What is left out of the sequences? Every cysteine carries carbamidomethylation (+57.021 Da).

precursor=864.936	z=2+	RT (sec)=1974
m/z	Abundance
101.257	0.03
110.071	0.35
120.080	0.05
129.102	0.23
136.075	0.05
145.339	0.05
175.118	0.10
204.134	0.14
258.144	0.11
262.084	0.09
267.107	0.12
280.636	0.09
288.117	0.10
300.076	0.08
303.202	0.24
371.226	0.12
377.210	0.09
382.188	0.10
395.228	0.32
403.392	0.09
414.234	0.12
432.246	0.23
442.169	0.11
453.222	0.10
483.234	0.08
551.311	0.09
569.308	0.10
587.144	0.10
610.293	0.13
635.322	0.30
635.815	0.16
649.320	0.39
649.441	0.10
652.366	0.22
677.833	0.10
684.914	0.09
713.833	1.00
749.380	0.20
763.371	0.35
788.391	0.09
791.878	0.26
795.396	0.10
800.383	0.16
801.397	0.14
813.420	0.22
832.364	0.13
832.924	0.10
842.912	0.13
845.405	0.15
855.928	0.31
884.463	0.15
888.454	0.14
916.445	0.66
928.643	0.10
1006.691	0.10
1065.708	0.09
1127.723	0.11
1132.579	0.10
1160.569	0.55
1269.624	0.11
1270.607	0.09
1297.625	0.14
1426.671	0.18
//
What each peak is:
* 713.833 = b11++
* 916.445 = b7
* 1160.569 = b9
* 649.320 = b10++
* 110.071 = immonium H
* 763.371 = b12++
* 855.928 = p-H2O++
* 791.878 = b13++
* 303.202 = y3
* 129.102 = y1-H2O
* 432.246 = y4
* 813.420 = y7
* 1426.671 = b11
* 845.405 = b6
* 884.463 = y8
* 204.134 = y2
* 888.454 = a7
* 1297.625 = b10
* 610.293 = int(PFHEV)
* 414.234 = y4-H2O
* 267.107 = int(HE)
* 1269.624 = a10
* 569.308 = y5
* 453.222 = int(APFH)
* 382.188 = int(PFH)
* 262.084 = b2
* 120.080 = immonium F
Assignment: TCWRQLAPFHEVGK [confident]
Share of listed intensity explained: 61%; Precursor neutral mass: 1727.857 Da; Stretches of unproven order: T1-C2, W3-L6, P8-F9

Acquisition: Fragmentation: HCD. Material: synthetic peptides.